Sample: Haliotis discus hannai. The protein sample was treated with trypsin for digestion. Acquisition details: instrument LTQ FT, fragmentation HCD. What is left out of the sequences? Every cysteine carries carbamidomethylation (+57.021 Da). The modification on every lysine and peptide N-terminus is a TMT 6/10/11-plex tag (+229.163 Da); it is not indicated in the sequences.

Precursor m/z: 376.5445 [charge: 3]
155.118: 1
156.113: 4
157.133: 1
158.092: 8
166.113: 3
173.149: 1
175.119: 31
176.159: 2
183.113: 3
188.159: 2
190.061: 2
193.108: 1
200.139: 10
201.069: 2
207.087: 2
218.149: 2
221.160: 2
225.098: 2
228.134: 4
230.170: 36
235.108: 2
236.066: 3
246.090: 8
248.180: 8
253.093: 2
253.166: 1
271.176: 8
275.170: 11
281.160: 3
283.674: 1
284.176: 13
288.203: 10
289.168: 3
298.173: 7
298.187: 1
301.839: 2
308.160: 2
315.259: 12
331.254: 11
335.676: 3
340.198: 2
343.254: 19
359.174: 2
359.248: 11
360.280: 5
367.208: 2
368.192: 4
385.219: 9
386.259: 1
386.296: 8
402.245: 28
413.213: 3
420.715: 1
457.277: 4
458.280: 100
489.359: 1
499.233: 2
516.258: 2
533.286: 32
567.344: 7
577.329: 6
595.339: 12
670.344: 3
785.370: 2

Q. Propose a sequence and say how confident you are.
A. LDHMNLR (prob. 0.99)

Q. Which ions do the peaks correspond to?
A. 158.09: y1-NH3, 175.12: y1, 200.14: NL-CO internal, 225.10: DH-CO internal, 228.13: NL internal, 230.17: whole tag, 246.09: MN internal, 253.09: DH internal, 271.18: y2-NH3, 288.20: y2, 289.17: b3-H2O^2+, 298.17: b3^2+, 315.26: a1, 335.68: y5^2+, 343.25: b1, 359.17: MNL internal, 385.22: y3-NH3, 402.25: y3, 420.72: b5^2+, 458.28: b2, 516.26: y4-NH3, 533.29: y4, 567.34: a3, 577.33: b3-H2O, 595.34: b3, 670.34: y5, 785.37: y6

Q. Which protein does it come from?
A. Hemocyanin type 1 (A0A7R6RYX0), residues 2049 to 2055.

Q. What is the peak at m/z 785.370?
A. For m/z 785.370, the assignment is y6: the last 6 residues (DHMNLR), charge 1+.

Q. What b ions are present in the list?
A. b1, b2, b3 and b5.

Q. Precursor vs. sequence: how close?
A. Expected m/z 376.5446; deviation -0.3 ppm.